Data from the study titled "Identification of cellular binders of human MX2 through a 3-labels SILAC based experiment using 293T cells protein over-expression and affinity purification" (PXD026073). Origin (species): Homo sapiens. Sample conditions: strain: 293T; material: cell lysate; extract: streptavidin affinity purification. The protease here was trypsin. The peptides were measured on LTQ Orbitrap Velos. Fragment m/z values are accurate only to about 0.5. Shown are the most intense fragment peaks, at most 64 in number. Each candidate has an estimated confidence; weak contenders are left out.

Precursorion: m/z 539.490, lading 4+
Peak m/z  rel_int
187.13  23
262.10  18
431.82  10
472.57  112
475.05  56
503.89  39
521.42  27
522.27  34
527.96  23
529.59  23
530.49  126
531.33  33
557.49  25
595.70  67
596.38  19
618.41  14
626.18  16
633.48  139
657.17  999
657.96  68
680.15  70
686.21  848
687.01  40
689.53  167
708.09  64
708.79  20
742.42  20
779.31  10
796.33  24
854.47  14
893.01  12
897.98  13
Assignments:
522.27,y15++
Call: AAGGGGGGGGGGGGGGGGGGVGGGGAGGGAGGGR
Estimated probability: 0.60
Measured neutral mass: 2153.931 Da